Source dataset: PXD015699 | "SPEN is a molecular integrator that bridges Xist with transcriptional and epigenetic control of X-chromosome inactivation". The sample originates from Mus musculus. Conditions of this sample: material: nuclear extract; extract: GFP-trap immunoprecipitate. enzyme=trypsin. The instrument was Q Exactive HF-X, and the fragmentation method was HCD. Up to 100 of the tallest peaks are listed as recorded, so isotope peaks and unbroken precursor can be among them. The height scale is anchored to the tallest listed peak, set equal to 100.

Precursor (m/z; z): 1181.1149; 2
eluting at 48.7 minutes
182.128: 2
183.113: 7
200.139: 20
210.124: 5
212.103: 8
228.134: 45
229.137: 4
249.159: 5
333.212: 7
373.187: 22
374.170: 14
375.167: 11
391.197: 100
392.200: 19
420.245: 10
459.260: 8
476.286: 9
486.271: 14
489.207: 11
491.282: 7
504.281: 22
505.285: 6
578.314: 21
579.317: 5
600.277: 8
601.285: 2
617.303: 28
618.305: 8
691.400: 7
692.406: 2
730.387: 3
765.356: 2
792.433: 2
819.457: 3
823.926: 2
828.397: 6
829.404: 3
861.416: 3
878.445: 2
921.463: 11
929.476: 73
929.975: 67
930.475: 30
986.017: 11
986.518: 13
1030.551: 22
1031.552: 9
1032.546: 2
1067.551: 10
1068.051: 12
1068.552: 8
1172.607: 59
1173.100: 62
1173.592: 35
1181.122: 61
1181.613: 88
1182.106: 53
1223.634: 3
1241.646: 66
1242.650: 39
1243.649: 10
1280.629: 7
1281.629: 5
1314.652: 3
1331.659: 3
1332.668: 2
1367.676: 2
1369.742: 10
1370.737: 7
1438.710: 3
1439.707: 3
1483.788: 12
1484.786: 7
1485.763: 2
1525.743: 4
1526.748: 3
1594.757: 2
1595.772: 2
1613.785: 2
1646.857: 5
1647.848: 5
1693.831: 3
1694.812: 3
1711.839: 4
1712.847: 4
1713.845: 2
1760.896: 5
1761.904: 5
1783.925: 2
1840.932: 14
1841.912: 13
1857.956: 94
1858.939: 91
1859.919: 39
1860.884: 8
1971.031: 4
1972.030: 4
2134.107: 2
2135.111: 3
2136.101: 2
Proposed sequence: QVYIPNYNKPNPNQISASSVK
Match confidence: 0.99
Other candidates: none
Elemental formula: C105H165N29O33
Calculated mass: 2360.2125 Da
Bonds covered: 15 of 20
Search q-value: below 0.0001
From protein: Metastasis-associated protein MTA1 (Mta1, Q8K4B0)
Position in protein: 353-373
Species: Mus musculus
Order not shown by the fragments: Q1-V2, P10-N11, P12-N13, S19-K21
Annotation: b3 (391.197), y17 (1857.956), y17^2+ (929.476), y17^2+ iso1 (929.975), y12 (1241.646), p-NH3^2+ iso1 (1173.100), p-NH3^2+ (1172.607), b2 (228.134), y12 iso1 (1242.650), p-NH3^2+ iso2 (1173.592), y17^2+ iso2 (930.475), internal PNYNK (617.303), y10 (1030.551), b3-H2O (373.187), b4 (504.281), y6 (578.314), a2 (200.139), b3 iso1 (392.200), b4-H2O (486.271), y17-NH3 (1840.932), b3-NH3 (374.170), y18^2+ iso1 (986.518), y19^2+ iso1 (1068.051), y14 (1483.788), y18^2+ (986.017), internal PNYN (489.207), internal PNY (375.167), y12 iso2 (1243.649), y13 (1369.742), y4 (420.245), y19^2+ (1067.551), y10 iso1 (1031.552), a4 (476.286), internal PNYNK iso1 (618.305), internal PN (212.103), y19^2+ iso2 (1068.552), y5 (491.282), y14 iso1 (1484.786), y7 (691.400), y3 (333.212), y13 iso1 (1370.737), b4 iso1 (505.285), y15 (1646.857), y6 iso1 (579.317), y16 (1760.896), b2-H2O (210.124), y15 iso1 (1647.848), y16 iso1 (1761.904), y18 (1971.031), b2 iso1 (229.137), y18 iso1 (1972.030), b13-NH3 (1525.743), y19 iso1 (2135.111), y12-H2O (1223.634), b13-NH3 iso1 (1526.748), b11 (1331.659), b7-NH3 (861.416), y8 (819.457), b11-NH3 (1314.652), y7 iso1 (692.406), y19 iso2 (2136.101), y19 (2134.107), y10 iso2 (1032.546), b7 (878.445), y15^2+ (823.926), b11 iso1 (1332.668), b15 (1783.925)